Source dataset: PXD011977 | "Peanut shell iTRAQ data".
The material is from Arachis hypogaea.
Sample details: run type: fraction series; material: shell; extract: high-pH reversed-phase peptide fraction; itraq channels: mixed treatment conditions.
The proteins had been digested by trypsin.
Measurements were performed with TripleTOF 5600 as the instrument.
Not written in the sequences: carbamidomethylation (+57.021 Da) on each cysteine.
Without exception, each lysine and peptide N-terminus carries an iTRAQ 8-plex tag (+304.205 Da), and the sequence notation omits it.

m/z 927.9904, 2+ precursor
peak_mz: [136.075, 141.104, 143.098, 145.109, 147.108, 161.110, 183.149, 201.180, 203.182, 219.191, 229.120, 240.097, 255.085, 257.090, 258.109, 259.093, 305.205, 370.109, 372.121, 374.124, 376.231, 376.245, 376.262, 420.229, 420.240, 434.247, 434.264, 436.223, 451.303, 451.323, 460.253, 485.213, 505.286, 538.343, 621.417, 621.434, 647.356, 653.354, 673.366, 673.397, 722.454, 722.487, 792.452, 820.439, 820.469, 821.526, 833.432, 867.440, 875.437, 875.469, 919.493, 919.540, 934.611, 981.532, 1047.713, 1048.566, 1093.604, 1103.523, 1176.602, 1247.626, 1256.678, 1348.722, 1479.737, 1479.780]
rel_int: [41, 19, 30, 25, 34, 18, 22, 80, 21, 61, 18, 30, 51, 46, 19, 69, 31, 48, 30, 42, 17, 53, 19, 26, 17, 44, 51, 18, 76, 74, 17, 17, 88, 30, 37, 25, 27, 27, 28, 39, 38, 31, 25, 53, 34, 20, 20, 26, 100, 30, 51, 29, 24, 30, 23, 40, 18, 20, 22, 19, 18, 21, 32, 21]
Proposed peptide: AYNVLDLYYGFGR, probability 0.99
Calculated mass: 1853.9619 Da | Precursor mass error: +2.3 ppm | Intensity explained: 16% | Cleavages seen: 6 of 12 | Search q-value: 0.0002 | Measured neutral mass: 1853.966 Da
Fragment assignments:
m/z 436.22: y4
m/z 875.44: y7 +LYY
m/z 1479.74: y12
m/z 376.25: b1 +A
m/z 653.35: b3 +YN
m/z 1093.60: b7
m/z 1256.68: b8 +Y
m/z 919.49: precursor-NH3²⁺
m/z 136.08: immonium Y